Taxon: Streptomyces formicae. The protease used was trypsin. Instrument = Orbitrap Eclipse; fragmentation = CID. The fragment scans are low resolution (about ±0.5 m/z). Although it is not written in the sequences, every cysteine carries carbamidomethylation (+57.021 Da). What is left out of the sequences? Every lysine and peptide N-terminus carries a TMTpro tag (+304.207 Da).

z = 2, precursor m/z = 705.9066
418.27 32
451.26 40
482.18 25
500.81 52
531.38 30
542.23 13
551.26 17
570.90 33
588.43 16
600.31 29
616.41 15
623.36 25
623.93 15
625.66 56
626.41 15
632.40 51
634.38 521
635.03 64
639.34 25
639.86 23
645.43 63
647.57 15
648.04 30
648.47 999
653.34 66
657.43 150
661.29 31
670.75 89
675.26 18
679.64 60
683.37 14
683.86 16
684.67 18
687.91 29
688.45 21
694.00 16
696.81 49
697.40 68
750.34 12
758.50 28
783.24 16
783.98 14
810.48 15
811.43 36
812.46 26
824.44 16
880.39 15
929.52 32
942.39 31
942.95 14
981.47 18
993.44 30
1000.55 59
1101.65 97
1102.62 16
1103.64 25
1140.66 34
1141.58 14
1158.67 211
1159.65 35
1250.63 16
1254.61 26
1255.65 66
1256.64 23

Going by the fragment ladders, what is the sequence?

Neutral precursor mass: 1409.799 Da, from m/z 705.9066 at charge 2+.

y-ion ladder, read starting at the C-terminus, from H2O plus a proton (19.018):
y? 482.18: +463.16 = residues not identified by this step
y? 653.34: +171.16 = possibly G + N (order not shown)
y? 993.44: +340.10 = residues not identified by this step
From the final y ion to the whole peptide (MH+): 417.37 = L/I with the terminal +304.21

Series: b; read from: N-terminus; start: a proton (1.007):
b1 418.27: +417.26 = L/I with the terminal +304.21
b2 531.38: +113.11 = L/I
b3 645.43: +114.05 = N
b4 758.50: +113.07 = L/I
b6 929.52: +171.02 = possibly G + N (order not shown)
b7 1000.55: +71.03 = A
b8 1101.65: +101.10 = T
b9 1158.67: +57.02 = G
Last b -> MH+ - H2O (whole peptide): 234.13 = possibly A + Y, or F + S, or H + P, or M(+15.99) + S (order not shown)

From these steps alone: LLNL[171.02]ATG[234.13]. L = Leu or Ile.

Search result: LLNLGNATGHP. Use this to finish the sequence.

Gap 171.02 -> GN (171.064)
Gap 234.13 -> HP (234.112)
Peptide mass: 1409.795 Da (calculated).

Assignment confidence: 0.99
Matched peaks: y5+ 482.18 | y7+ 653.34 | y10+ 993.44 | b1+ 418.27 | b2+ 531.38 | b3+ 645.43 | b4+ 758.50 | b6+ 929.52 | b7+ 1000.55 | b8+ 1101.65 | b9+ 1158.67 | b10++ 648.47 | b9-H2O+ 1140.66 | b8+ iso1 1102.62 | b9+ iso1 1159.65